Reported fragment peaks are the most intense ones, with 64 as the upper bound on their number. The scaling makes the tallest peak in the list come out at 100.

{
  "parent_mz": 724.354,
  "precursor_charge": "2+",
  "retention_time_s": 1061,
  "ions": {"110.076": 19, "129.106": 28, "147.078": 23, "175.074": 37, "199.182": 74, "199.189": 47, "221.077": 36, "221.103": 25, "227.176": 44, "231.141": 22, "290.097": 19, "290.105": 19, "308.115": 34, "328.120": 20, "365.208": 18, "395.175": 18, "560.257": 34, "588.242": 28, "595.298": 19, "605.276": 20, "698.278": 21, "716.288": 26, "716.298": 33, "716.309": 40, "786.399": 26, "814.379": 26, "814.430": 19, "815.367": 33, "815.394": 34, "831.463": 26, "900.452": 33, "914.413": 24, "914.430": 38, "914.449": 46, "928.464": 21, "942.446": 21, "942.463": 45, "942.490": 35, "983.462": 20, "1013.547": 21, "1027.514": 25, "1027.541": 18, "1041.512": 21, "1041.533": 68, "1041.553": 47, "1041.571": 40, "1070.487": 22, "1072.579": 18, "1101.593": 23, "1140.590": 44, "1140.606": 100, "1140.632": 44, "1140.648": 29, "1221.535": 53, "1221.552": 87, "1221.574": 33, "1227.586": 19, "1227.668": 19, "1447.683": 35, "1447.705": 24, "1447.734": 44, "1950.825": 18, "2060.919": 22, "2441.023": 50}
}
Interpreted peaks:
221.08  y2
308.12  y3
1221.54  y11
227.18  b2
814.43  b7
942.46  b8
1041.53  b9
1140.61  b10
1227.67  b11
290.10  y3-H2O
983.46  y9-H2O
199.18  a2
1013.55  a9
1447.71  precursor
Candidate: ILGYTEHQVVSSD (prob. 99%)
Modified residues: none
From protein: Glyceraldehyde-3-phosphate dehydrogenase (GAPDH, P04406)
Residues: 273-285
Measured neutral mass: 1446.693 Da
Order not shown by the fragments: G3-H7, S12-D13

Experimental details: Species of origin: Homo sapiens. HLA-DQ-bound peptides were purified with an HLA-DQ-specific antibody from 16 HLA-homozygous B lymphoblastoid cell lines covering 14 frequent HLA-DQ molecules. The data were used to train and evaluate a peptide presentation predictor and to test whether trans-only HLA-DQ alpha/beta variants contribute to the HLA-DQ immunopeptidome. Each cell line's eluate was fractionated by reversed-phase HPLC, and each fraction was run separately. Sample details: run type: fraction series; strain: IHW09100; material: HLA-homozygous B lymphoblastoid cells; medium: RPMI with 15% fetal bovine serum and sodium pyruvate; extract: HLA-DQ-bound peptides (SPVL3 antibody affinity eluate); fraction: RP-HPLC fraction 19. Digestion: none; peptides measured without protease treatment. MS used: TripleTOF 5600.